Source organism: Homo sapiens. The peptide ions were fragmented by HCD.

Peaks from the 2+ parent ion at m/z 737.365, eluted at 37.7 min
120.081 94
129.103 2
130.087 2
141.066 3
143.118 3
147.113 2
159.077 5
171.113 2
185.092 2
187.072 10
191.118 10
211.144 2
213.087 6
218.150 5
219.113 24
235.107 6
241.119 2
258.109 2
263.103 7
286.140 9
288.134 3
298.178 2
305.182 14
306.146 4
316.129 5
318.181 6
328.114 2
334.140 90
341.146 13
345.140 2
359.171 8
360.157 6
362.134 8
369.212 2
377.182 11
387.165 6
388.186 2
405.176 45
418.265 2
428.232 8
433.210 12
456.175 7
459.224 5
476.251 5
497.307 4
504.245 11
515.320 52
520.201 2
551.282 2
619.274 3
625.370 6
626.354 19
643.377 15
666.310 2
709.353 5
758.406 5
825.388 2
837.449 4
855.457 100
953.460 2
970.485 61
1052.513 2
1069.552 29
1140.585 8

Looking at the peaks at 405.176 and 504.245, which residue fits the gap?
Gap: 99.069 | Match: valine (V) | Residue mass: 99.068

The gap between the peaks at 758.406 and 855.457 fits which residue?
The gap equals 97.051 and corresponds to proline (P), which has a residue mass of 97.053.

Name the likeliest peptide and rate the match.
{"ADFAVDPDQPLSAK": "almost certain"}

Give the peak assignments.
- y1, 147.113
- y2, 218.150
- y3, 305.182
- y4, 418.265
- y5, 515.320
- y6, 643.377
- y7, 758.406
- y8, 855.457
- y8 2+, 428.232
- y9, 970.485
- y10, 1069.552
- y11, 1140.585
- b2, 187.072
- b3, 334.140
- b4, 405.176
- b5, 504.245
- b6, 619.274
- y1-H2O, 129.103
- y1-NH3, 130.087
- y5-H2O, 497.307
- y6-H2O, 625.370
- y6-NH3, 626.354
- y8-H2O, 837.449
- y9-NH3, 953.460
- b3-H2O, 316.129
- b4-H2O, 387.165
- a2, 159.077
- a3, 306.146
- a4, 377.182
- a5, 476.251
- internal-AV-CO, 143.118
- internal-AV, 171.113
- internal-DP-CO, 185.092
- internal-FA-CO, 191.118
- internal-PL, 211.144
- internal-DP, 213.087
- internal-FA, 219.113
- internal-DF-CO, 235.107
- internal-DF, 263.103
- internal-AVD, 286.140
- internal-PLS, 298.178
- internal-FAV, 318.181
- internal-DPD, 328.114
- internal-PDQ, 341.146
- internal-PLSA, 369.212
- internal-DFAV, 433.210
- internal-DPDQ, 456.175
- internal-PDQPL, 551.282
- imm(F), 120.081

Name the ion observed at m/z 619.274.
What appears at m/z 619.274 is b6, namely the first 6 residues (ADFAVD), charge 1+.

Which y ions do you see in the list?
y1, y2, y3, y4, y5, y6, y7, y8, y9, y10 and y11.

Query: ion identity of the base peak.
m/z 855.457 is due to y8, that is, the last 8 residues (PDQPLSAK), charge 1+.

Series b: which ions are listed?
b2, b3, b4, b5 and b6.